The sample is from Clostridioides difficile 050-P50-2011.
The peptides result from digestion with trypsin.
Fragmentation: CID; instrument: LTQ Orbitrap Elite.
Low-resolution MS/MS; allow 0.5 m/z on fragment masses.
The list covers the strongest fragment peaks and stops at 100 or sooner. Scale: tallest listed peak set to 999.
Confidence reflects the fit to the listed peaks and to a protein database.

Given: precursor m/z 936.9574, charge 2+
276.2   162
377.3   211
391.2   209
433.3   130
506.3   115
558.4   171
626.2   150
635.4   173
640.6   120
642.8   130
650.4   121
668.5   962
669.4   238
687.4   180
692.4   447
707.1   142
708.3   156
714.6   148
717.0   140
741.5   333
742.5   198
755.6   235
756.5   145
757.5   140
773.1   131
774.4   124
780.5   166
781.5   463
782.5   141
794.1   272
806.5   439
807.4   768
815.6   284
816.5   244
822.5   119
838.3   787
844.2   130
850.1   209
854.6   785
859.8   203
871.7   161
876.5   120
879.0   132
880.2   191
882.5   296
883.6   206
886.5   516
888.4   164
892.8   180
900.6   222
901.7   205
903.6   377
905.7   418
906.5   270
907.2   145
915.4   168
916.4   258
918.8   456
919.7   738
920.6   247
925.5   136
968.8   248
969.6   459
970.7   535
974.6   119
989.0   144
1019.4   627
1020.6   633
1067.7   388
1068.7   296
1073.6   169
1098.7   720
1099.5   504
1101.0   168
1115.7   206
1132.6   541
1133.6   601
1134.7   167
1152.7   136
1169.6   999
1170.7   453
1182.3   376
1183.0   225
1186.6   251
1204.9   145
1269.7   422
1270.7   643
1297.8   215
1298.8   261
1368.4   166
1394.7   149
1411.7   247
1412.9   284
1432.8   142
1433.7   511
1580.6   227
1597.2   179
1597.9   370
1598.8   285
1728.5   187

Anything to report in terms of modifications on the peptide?
No modifications to list.

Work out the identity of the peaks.
276.2 is y2 +TR, 391.2 is y3 +D, 506.3 is y4 +D, 692.4 is y6 +GE, 806.5 is y7 +N, 905.7 is y8 +V, 1019.4 is y9 +N, 1132.6 is y10 +L, 1269.7 is y11 +H, 1432.8 is y12 +Y, 717.0 is y12^2, 781.5 is y13^2 +E, 838.3 is y14^2 +L, 741.5 is b6, 854.6 is b7 +L, 1067.7 is b9 +NV, 1597.9 is b14, 850.1 is b15^2 +T, 635.4 is y5 or y11^2, 742.5 is b6 iso1, 906.5 is y8 iso1, 1068.7 is b9 iso1, 1598.8 is b14 iso1

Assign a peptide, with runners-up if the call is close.
VVLEYHLNVNGEDDTR
P(correct): 0.99

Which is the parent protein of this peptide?
Magnesium-transporting ATPase, P-type 1 (mgtA_1, A0AAX3GZ15), residues 377 to 392; the same sequence is also encoded elsewhere (other genes: 2).

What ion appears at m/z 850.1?
m/z 850.1 = b15^2; the first 15 residues (VVLEYHLNVNGEDDT), charge 2+.